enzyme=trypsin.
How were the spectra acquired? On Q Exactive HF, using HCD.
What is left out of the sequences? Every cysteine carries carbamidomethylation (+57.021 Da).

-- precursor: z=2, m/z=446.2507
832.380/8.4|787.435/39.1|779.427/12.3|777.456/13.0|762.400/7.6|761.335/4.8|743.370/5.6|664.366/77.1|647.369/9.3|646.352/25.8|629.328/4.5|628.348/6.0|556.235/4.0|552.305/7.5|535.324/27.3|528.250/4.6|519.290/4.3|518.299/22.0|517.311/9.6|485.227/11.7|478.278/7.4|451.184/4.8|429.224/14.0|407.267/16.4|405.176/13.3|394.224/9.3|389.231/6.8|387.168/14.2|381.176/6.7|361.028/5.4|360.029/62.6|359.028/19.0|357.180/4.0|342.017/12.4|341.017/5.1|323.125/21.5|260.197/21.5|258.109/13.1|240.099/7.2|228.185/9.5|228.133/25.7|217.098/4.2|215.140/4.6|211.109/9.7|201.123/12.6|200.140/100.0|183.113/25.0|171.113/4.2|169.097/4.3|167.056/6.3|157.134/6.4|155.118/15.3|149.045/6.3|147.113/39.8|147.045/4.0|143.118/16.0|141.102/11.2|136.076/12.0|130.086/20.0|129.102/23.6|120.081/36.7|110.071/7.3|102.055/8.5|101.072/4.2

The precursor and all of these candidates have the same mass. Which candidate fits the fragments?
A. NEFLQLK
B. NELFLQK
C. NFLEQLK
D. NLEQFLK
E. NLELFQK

Option D, NLEQFLK. Matches (b and y ions) = 4 for A, 5 for B, 4 for C, 10 for D and 7 for E.

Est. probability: 0.98
Explained peaks:
101.072  immonium Q
102.055  immonium E
120.081  immonium F
129.102  y1-H2O
130.086  y1-NH3
147.113  y1
200.140  a2
211.109  b2-NH3
228.133  b2
240.099  EQ-H2O internal
258.109  EQ internal
260.197  y2
357.180  b3
387.168  EQF-H2O internal
389.231  y6++
405.176  EQF internal
407.267  y3
485.227  b4
517.311  y4-H2O
518.299  y4-NH3
535.324  y4
646.352  y5-H2O
664.366  y5
777.456  y6